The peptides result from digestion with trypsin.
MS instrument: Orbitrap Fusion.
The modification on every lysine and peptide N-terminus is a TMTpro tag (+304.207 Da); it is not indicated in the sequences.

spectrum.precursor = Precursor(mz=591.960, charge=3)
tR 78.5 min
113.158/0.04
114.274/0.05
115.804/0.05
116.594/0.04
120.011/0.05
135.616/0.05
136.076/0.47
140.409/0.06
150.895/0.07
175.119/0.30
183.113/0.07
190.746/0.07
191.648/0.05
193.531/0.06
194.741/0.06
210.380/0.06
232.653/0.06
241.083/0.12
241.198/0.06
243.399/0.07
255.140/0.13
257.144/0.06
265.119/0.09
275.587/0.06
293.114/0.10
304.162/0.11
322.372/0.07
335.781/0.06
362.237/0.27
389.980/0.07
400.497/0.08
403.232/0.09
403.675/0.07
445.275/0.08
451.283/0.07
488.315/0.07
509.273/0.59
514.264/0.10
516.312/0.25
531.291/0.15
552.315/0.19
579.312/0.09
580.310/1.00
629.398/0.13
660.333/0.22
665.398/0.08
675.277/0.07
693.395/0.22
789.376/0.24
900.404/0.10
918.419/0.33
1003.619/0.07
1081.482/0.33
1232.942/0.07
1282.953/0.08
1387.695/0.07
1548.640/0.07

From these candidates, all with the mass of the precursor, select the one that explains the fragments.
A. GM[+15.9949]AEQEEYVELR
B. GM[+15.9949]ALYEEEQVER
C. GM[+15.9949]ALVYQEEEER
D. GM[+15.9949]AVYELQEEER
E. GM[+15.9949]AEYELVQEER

Answer: B, GM[+15.9949]ALYEEEQVER.

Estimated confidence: confident
Explained peaks: y1 (175.119); y2 (304.162); y3 (403.232); y4 (531.291); y5 (660.333); y6 (789.376); y7 (918.419); y8 (1081.482); b1 (362.237); b2 (509.273); b3 (580.310); b4 (693.395); y4-NH3 (514.264); y4-H2O²⁺ (257.144); y7-H2O (900.404); b2-CH4SO (445.275); b3-CH4SO (516.312); b4-CH4SO (629.398); a3 (552.315); a4 (665.398); internal YE-CO (265.119); internal YE (293.114); imm(Y) (136.076)